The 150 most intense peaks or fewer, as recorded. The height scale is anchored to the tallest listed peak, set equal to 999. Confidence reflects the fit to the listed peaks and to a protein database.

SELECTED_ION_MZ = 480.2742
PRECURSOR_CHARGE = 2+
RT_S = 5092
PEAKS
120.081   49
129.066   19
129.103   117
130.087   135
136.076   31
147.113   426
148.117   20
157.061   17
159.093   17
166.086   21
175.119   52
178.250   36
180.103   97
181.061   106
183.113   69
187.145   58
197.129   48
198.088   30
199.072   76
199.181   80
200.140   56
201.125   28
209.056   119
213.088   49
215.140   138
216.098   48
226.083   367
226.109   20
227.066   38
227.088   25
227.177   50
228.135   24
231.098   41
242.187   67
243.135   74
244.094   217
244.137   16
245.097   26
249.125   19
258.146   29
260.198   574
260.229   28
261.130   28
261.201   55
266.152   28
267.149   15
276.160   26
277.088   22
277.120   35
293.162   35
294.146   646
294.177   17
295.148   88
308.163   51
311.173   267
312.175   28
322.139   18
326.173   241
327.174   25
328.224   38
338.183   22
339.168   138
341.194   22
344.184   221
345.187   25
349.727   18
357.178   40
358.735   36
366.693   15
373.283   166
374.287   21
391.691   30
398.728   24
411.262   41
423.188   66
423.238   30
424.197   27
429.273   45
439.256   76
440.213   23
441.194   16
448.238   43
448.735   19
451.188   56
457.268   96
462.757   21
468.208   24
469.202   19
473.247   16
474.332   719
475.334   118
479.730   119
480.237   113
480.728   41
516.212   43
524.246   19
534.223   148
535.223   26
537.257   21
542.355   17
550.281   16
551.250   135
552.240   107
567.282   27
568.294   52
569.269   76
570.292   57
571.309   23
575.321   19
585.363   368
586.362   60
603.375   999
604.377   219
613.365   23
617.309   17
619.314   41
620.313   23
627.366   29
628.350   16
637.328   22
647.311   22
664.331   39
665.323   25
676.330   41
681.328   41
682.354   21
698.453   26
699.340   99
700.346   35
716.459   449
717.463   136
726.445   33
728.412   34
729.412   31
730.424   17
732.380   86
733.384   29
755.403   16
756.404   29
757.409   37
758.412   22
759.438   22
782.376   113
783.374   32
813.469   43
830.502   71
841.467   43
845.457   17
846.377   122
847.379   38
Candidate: ENIETIIK
Confidence: 98%
Chemical formula: C42H74N10O15
Calculated mass: 958.5335 Da
Share of listed intensity explained: 58%
Cleavages seen: 7 of 7
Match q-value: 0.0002
Order not fixed by the main ion series: none
Assignments: y1 at 147.11, y2 at 260.20, y3 at 373.28, y4 at 474.33, y5 at 603.38, y6 at 716.46, y6²⁺ at 358.74, y7 at 830.50, b2 at 244.09, b3 at 357.18, y1-H2O at 129.10, y1-NH3 at 130.09, y2-H2O at 242.19, y5-H2O at 585.36, y6-H2O at 698.45, y6-H2O²⁺ at 349.73, y7-NH3 at 813.47, b2-H2O at 226.08, b2-NH3 at 227.07, b3-H2O at 339.17, b4-H2O at 468.21, a2 at 216.10, int. TI-CO at 187.15, int. TI-H2O at 197.13, int. II-CO at 199.18, int. NI-CO at 200.14, int. ET-H2O at 213.09, int. TI at 215.14, int. II at 227.18, int. NI at 228.14, int. ET at 231.10, int. IE at 243.14, int. IET-H2O at 326.17, int. TII at 328.22, int. IET at 344.18, int. IETI at 457.27, y1 M+1 at 148.12, b2-H2O M+1 at 227.09, int. IE M+1 at 244.14, b2 M+1 at 245.10, y2 M+1 at 261.20, int. IET-H2O M+1 at 327.17, int. IET M+1 at 345.19, y3 M+1 at 374.29, y4 M+1 at 475.33, y5-H2O M+1 at 586.36, y5 M+1 at 604.38, y6 M+1 at 717.46

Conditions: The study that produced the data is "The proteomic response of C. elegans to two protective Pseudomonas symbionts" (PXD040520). The sample material stems from Caenorhabditis elegans. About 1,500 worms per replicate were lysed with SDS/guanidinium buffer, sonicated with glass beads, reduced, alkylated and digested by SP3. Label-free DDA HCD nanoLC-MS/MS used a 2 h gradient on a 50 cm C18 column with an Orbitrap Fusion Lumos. Recorded for this sample: material: whole body; genotype: wild type; treatment: Pseudomonas lurida MYb11; time: 12 h post L4 (young adult); medium: peptone-free medium plates. Protein cleavage by trypsin. These are HCD spectra acquired on Orbitrap Fusion Lumos.